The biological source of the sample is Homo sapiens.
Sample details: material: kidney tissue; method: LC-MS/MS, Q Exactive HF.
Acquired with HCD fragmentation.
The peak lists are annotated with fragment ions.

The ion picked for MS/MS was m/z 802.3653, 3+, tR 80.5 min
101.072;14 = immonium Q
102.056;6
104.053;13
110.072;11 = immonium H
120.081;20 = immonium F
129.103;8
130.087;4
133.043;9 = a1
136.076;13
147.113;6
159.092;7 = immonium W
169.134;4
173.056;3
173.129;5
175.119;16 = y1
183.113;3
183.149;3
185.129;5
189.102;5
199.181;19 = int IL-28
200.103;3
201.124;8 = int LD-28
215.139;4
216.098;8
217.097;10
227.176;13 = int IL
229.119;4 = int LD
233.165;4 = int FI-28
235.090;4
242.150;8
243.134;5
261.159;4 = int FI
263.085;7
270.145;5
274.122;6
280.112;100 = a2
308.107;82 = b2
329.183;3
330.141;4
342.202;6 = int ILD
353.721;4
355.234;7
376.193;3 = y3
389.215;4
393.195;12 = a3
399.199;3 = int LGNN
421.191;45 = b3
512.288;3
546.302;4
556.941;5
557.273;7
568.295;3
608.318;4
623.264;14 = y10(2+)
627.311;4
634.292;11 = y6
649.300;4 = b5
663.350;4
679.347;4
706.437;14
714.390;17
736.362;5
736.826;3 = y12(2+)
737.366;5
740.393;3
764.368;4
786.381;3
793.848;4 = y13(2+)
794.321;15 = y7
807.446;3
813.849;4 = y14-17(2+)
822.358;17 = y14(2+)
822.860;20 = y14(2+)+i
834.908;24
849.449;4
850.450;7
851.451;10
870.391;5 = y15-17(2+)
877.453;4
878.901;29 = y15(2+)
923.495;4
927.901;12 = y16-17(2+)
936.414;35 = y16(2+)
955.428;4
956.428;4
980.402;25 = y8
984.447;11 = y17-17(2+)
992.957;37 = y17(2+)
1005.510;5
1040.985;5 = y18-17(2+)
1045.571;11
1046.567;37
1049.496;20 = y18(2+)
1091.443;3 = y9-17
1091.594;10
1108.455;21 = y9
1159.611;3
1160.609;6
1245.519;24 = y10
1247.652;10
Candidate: C(+57.02)FILDLGNNIHQWC(+57.02)GSNSNR (99%)
PTMs: carbamidomethylation on C1 and carbamidomethylation on C14
Formula: C101H153N33O32S2
Precursor error: -2.5 ppm
Explained intensity: 64%
Species: Homo sapiens